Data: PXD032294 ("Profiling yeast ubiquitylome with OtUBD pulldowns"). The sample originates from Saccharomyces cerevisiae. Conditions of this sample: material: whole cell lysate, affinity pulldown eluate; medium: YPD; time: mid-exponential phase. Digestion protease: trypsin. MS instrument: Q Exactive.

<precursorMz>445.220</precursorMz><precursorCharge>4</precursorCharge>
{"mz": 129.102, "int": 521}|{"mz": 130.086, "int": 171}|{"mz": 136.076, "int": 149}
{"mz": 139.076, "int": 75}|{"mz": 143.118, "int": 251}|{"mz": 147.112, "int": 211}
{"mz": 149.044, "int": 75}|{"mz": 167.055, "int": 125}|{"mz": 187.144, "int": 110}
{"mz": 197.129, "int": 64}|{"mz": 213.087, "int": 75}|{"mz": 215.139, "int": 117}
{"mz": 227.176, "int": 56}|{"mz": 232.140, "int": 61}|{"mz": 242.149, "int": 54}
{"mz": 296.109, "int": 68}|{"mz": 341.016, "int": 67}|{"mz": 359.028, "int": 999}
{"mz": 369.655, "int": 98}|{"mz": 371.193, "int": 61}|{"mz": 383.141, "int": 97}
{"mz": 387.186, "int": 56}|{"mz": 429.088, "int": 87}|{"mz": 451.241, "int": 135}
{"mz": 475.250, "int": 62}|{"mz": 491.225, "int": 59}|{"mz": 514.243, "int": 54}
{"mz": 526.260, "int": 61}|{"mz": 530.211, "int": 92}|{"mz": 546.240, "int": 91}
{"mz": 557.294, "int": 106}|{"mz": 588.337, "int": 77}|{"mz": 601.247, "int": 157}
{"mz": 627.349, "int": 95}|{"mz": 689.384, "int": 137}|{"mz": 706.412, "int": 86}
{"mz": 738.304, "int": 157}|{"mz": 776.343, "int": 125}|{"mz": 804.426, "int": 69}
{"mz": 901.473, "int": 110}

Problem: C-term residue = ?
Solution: The residue is lysine (K).

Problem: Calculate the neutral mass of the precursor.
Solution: Neutral mass: 1776.851 Da; formula: (m/z − 1.00728) × 4.

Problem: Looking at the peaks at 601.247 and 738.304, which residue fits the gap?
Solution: With a residue mass of 137.059, histidine (H) matches the gap of 137.057.

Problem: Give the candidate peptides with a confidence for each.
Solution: AVKEELQEIHAFSC(mmts)K
Match confidence: 99%

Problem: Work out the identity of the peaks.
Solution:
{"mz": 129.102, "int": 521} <y1-H2O>|{"mz": 130.086, "int": 171} <y1-NH3>|{"mz": 136.076, "int": 149} <?>
{"mz": 139.076, "int": 75} <?>|{"mz": 143.118, "int": 251} <a2>|{"mz": 147.112, "int": 211} <y1>
{"mz": 149.044, "int": 75} <?>|{"mz": 167.055, "int": 125} <?>|{"mz": 187.144, "int": 110} <?>
{"mz": 197.129, "int": 64} <?>|{"mz": 213.087, "int": 75} <?>|{"mz": 215.139, "int": 117} <?>
{"mz": 227.176, "int": 56} <?>|{"mz": 232.140, "int": 61} <?>|{"mz": 242.149, "int": 54} <?>
{"mz": 296.109, "int": 68} <y2>|{"mz": 341.016, "int": 67} <?>|{"mz": 359.028, "int": 999} <?>
{"mz": 369.655, "int": 98} <y6++>|{"mz": 371.193, "int": 61} <internal ELQ>|{"mz": 383.141, "int": 97} <y3>
{"mz": 387.186, "int": 56} <internal KEE>|{"mz": 429.088, "int": 87} <?>|{"mz": 451.241, "int": 135} <?>
{"mz": 475.250, "int": 62} <?>|{"mz": 491.225, "int": 59} <?>|{"mz": 514.243, "int": 54} <?>
{"mz": 526.260, "int": 61} <?>|{"mz": 530.211, "int": 92} <y4>|{"mz": 546.240, "int": 91} <y9-NH3++>
{"mz": 557.294, "int": 106} <b5>|{"mz": 588.337, "int": 77} <?>|{"mz": 601.247, "int": 157} <y5>
{"mz": 627.349, "int": 95} <?>|{"mz": 689.384, "int": 137} <?>|{"mz": 706.412, "int": 86} <?>
{"mz": 738.304, "int": 157} <y6>|{"mz": 776.343, "int": 125} <?>|{"mz": 804.426, "int": 69} <?>
{"mz": 901.473, "int": 110} <?>

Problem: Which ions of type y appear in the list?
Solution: y1, y2, y3, y4, y5 and y6.